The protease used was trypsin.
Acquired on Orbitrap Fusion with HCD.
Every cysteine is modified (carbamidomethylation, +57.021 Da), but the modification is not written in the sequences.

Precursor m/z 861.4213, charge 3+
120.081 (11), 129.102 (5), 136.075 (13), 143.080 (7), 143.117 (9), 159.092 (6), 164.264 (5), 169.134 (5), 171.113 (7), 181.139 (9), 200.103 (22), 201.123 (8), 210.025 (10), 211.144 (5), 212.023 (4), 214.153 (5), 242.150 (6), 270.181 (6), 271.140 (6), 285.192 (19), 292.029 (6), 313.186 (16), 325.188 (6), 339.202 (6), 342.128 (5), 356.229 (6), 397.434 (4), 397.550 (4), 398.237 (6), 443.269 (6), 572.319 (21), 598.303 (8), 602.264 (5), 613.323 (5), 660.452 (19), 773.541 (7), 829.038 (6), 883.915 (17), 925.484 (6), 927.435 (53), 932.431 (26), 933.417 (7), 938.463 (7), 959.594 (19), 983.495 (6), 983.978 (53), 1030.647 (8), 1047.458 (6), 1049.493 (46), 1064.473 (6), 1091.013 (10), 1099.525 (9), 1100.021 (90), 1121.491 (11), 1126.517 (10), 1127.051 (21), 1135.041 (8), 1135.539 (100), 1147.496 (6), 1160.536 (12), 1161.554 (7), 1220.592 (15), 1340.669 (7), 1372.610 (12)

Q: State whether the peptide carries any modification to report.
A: Yes, namely a heavy SILAC label on R12 and a heavy SILAC label on R23.

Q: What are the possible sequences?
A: {"AAGLATMISTMR[Label:13C(6)]PDIDNMDEYVR[Label:13C(6)]": "firm"}

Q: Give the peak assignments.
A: [(136.075, "imm(Y)"), (143.080, "b2"), (143.117, "int. GL-CO"), (171.113, "int. GL"), (181.139, "y1"), (200.103, "b3"), (201.123, "int. IS"), (242.150, "int. AGL"), (285.192, "a4"), (313.186, "b4"), (443.269, "y3"), (572.319, "y4"), (598.303, "b7-H2O"), (883.915, "y14^2"), (927.435, "y15^2"), (932.431, "y7"), (983.978, "y16^2"), (1047.458, "y8"), (1049.493, "y17^2"), (1091.013, "y18-H2O^2"), (1100.021, "y18^2"), (1126.517, "y19-H2O^2"), (1135.539, "y19^2"), (1160.536, "y9"), (1220.592, "y21^2"), (1372.610, "y11")]

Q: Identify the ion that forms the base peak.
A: The peak at m/z 1135.539 is assigned to y19^2, which represents the last 19 residues (ATMISTMRPDIDNMDEYVR), charge 2+.

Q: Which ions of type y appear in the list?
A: y1, y3, y4, y7, y8, y9, y11, y14, y15, y16, y17, y18, y19 and y21.